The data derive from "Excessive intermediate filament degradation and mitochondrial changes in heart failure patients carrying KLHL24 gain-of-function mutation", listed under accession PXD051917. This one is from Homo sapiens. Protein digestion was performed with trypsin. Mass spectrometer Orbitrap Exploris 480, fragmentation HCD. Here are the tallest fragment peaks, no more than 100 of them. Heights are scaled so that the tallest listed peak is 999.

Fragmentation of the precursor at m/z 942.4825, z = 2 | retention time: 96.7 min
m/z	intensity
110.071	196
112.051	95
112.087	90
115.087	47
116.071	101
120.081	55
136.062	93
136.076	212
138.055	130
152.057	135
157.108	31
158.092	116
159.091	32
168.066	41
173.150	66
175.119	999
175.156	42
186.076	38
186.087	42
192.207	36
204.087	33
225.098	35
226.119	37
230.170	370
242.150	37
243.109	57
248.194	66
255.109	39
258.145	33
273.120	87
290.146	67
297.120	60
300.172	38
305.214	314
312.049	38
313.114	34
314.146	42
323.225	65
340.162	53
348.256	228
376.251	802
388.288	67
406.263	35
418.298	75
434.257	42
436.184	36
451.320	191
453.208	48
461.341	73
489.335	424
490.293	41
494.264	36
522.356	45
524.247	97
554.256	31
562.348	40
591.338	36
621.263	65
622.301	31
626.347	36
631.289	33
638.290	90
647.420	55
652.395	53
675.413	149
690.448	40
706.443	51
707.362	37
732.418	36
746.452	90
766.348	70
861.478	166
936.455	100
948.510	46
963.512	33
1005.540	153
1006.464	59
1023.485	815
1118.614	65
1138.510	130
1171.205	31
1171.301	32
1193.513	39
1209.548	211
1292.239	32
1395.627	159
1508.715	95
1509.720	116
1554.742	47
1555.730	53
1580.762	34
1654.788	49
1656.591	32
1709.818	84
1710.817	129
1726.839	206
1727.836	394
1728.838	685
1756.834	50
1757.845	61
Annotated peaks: 175.119 [y1+ +R], 290.146 [y2+ +D], 453.208 [y3+ +Y], 524.247 [y4+ +A], 638.290 [y5+ +N], 766.348 [y6+ +Q], 936.455 [y8+ +GI], 1023.485 [y9+ +S], 1138.510 [y10+ +D], 1209.548 [y11+ +A], 1395.627 [y12+ +W], 1508.715 [y13+ +L], 376.251 [b1+ +[TMTpro]-A], 489.335 [b2+ +L], 675.413 [b3+ +W], 746.452 [b4+ +A], 861.478 [b5+ +D], 948.510 [b6+ +S], 1005.540 [b7+ +G], 1118.614 [b8+ +I], 157.108 [y1-H2O+], 158.092 [y1-NH3+], 273.120 [y2-NH3+], 436.184 [y3-NH3+], 621.263 [y5-NH3+], 1006.464 [y9-NH3+], 348.256 [a1+], 461.341 [a2+], 647.420 [a3+], 186.087 [NA internal], 242.150 [IQ internal], 243.109 [QN internal], 258.145 [SGI internal], 300.172 [LW internal], 314.146 [QNA internal], 112.087 [immonium R-NH3], 136.076 [immonium Y], 159.091 [immonium W], 305.214 [cleaved tag], 1509.720 [y13+ isotope]
Candidate peptides:
1. [TMTpro]-ALWADSGIQNAYDR [99%]
Mods: a TMTpro tag on the N-terminus
Formula: C77[13C]7H127N21[15N]2O26
Monoisotopic mass: 1882.9498 Da
Mass error: +0.3 ppm
Share of listed intensity explained: 57%
Cleavages seen: 13 of 13
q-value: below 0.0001
Precursor neutral mass: 1882.950 Da